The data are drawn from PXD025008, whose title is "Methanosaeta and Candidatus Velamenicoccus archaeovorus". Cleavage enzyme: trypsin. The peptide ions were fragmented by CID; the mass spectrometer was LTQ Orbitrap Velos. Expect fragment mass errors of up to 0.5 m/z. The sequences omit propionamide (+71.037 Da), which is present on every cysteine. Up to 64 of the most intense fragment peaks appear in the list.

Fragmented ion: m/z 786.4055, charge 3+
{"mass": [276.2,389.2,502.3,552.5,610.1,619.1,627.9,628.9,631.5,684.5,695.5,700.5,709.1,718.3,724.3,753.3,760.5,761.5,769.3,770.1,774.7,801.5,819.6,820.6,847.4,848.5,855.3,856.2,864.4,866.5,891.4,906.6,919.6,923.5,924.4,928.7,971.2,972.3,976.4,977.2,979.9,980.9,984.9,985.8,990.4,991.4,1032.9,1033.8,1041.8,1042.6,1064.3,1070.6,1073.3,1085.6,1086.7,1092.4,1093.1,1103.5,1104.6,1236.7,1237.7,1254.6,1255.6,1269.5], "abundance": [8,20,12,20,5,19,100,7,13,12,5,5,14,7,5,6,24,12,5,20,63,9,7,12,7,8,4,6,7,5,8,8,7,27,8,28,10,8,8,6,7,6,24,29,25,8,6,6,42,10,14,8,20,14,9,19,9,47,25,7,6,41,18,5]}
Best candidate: VIGEFTATGNLPSFYEELITR - 0.99
Theoretical neutral mass: 2356.1951 Da; Matched intensity: 72%; Bond coverage: 16 of 20; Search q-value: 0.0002; Measured neutral mass: 2356.195 Da
Peak labels:
mz,ion
276.2,y2
389.2,y3
502.3,y4
552.5,b11(2+)
619.1,y10-H2O(2+)
627.9,y10(2+)
631.5,y5
684.5,y11(2+)
709.1,b14-H2O(2+)
718.3,b7
760.5,y6
761.5,y6+i
770.1,y13(2+)
801.5,b8-H2O
820.6,y14(2+)
856.2,y15(2+)
906.6,y16(2+)
919.6,b17-H2O(2+)
923.5,y7
924.4,y7+i
928.7,b17(2+)
971.2,y17-H2O(2+)
979.9,y17(2+)
984.9,b18(2+)
990.4,b10
991.4,b10+i
1041.8,b19(2+)
1070.6,y8
1073.3,y19(2+)
1092.4,b20(2+)
1103.5,b11
1104.6,b11+i
1236.7,y10-H2O
1237.7,y10-H2O+i
1254.6,y10
1255.6,y10+i